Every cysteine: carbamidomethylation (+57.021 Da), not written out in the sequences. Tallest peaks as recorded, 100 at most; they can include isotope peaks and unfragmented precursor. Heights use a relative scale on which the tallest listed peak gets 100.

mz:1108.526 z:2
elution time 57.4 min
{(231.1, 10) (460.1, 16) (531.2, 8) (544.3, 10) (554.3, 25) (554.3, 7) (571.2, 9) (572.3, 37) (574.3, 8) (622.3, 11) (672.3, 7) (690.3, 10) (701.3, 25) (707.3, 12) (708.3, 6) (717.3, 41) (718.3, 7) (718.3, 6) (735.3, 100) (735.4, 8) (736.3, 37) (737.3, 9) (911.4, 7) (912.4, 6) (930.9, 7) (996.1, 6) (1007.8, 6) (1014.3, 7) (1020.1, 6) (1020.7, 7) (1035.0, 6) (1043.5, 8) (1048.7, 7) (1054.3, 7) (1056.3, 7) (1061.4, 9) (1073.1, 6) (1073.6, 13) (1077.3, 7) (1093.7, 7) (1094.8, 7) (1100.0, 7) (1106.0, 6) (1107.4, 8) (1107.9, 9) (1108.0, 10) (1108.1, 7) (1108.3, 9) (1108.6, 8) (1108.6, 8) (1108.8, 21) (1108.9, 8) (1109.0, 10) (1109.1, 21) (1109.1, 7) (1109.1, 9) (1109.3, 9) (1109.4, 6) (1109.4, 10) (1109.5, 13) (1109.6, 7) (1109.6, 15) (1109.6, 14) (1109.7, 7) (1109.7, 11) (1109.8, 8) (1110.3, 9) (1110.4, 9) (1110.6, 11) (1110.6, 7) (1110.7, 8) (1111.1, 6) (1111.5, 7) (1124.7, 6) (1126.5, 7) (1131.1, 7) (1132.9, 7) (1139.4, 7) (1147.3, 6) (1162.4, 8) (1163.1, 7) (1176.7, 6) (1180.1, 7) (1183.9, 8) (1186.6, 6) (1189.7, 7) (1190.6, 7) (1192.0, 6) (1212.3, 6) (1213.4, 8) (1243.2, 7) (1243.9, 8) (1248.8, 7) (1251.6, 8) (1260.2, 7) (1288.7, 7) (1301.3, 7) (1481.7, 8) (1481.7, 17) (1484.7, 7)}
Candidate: ELDTLYPGGPFDPLGLANDPD (fairly high)
Calculated monoisotopic mass: 2215.0321 Da
Matched intensity: 31%
Bonds covered: 9 of 20
Cleavage: one end was not made by the enzyme
Ions assigned: 231.1 = y2, 460.1 = y4, 531.2 = y5, 544.3 = a5, 554.3 = b5-H2O, 572.3 = b5, 701.3 = y7, 707.3 = a6, 717.3 = b6-H2O, 735.3 = b6, 911.4 = y9, 1043.5 = b10, 1190.6 = b11, 1481.7 = y15

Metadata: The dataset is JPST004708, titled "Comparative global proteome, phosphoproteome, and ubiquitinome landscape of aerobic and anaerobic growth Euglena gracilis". The sample comes from Euglena gracilis. Sample conditions: strain: NIES-48; material: cells; treatment: aerobic; medium: nitrogen-free modified Cramer-Myers medium pH 3.5; extract: K-epsilon-GG ubiquitin remnant peptide enrichment; method: timsTOF HT, 60 min gradient, DDA. Cleaved with trypsin. Fragment tolerance: 0.5 m/z.